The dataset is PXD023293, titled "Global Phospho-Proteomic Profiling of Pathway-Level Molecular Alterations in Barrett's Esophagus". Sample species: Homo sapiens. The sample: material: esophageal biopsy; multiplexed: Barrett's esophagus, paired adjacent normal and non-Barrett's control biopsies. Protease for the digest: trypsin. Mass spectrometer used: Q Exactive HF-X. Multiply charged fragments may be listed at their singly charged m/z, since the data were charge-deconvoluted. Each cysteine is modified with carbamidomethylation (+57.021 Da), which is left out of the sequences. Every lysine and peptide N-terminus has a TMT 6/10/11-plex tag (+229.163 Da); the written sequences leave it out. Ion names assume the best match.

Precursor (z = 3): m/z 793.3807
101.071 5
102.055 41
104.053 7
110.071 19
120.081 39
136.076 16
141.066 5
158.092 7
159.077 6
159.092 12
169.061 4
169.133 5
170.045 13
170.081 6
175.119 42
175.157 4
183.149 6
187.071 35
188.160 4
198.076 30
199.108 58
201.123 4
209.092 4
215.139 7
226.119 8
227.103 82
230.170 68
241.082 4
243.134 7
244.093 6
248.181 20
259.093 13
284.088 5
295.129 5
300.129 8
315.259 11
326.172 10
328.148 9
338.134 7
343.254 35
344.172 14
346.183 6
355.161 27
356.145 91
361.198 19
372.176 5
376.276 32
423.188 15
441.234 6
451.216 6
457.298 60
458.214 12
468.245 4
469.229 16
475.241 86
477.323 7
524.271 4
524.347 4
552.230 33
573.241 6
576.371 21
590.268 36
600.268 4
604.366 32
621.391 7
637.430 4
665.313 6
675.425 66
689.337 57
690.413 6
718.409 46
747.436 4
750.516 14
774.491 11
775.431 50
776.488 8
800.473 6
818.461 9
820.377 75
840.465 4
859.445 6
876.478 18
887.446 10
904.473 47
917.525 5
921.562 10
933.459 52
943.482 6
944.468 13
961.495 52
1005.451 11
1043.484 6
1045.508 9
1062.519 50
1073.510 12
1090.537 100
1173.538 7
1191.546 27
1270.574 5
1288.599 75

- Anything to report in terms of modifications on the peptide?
  No, there is none to report.

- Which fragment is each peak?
  y1 +R 175.119; y2 +W 361.198; y3 +N 475.241; y4 +D 590.268; y5 +V 689.337; y6 +M 820.377; y7 +L 933.459; y9 +EE 1191.546; y10 +P 1288.599; b1 +L 343.254; b2 +N 457.298; b3 +F 604.366; b4 +N 718.409; b5 +G 775.431; b6 +E 904.473; b7 +G 961.495; b8 +E 1090.537; y1-NH3 158.092; y2-NH3 344.172; y3-NH3 458.214; y4-NH3 573.241; y9-H2O 1173.538; b6-NH3 887.446; b7-H2O 943.482; b7-NH3 944.468; b8-NH3 1073.510; a1 315.259; a3 576.371; a4 690.413; a5 747.436; a6 876.478; internal-GE-CO 159.077; internal-GE-H2O 169.061; internal-GE 187.071; internal-EP-CO 199.108; internal-EP-H2O 209.092; internal-EL-CO 215.139; internal-EP 227.103; internal-EE-H2O 241.082; internal-EL 243.134; internal-GEG 244.093; internal-EE 259.093; internal-EPE-H2O 338.134; internal-EPE 356.145; internal-EEL 372.176; internal-PEEL 469.229; internal-PEELM 600.268; Imm-E 102.055; Imm-M 104.053; Imm-F 120.081; Imm-W 159.092; whole tag 230.170

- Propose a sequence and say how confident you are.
  LNFNGEGEPEELMVDNWR - 99%

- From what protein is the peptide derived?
  Carbonic anhydrase 2 (CA2, P00918), residues 228 to 245.